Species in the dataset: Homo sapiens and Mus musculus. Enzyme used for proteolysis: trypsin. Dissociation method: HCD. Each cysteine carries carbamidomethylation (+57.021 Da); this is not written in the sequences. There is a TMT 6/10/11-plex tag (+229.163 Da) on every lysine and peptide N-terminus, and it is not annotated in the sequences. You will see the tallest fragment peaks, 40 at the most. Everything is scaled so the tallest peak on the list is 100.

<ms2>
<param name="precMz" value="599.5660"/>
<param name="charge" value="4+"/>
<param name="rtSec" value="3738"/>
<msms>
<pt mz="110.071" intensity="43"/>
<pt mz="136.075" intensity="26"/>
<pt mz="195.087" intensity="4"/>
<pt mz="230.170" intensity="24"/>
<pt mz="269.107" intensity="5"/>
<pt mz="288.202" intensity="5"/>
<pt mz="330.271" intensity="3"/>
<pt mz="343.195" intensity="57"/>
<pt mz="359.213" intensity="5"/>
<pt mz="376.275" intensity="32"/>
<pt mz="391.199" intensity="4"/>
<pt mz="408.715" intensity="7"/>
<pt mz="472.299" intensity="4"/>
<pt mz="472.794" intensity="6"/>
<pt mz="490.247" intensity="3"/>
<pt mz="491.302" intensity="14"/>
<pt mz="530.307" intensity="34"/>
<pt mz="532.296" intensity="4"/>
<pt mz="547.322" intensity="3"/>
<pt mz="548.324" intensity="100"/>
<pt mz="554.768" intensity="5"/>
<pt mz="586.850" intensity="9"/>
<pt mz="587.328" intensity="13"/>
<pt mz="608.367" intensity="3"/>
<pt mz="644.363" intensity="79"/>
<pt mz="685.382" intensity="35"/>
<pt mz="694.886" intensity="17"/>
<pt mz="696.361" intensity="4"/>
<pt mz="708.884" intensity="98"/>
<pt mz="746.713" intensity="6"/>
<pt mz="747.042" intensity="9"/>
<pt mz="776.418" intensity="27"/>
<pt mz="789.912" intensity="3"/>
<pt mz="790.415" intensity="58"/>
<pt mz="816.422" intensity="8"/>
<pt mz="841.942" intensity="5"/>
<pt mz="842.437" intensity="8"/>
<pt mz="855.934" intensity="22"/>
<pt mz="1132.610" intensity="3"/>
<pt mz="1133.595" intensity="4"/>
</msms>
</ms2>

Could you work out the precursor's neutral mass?
(m/z − 1.00728) × 4 = 2394.235 Da.

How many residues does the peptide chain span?
14 residues.

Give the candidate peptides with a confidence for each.
ELDKDLDEYMHGDK (prob. 0.99)

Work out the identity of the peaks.
376.28 → y1
491.30 → y2
548.32 → y3
685.38 → y4
343.20 → y4++
816.42 → y5
408.72 → y5++
490.25 → y6++
554.77 → y7++
359.21 → b1
472.30 → b2
587.33 → b3
472.79 → b4++
530.31 → b5++
586.85 → b6++
644.36 → b7++
708.88 → b8++
790.42 → b9++
855.93 → b10++
195.09 → int. HG
269.11 → int. MH
110.07 → Imm-H
136.08 → Imm-Y
230.17 → intact tag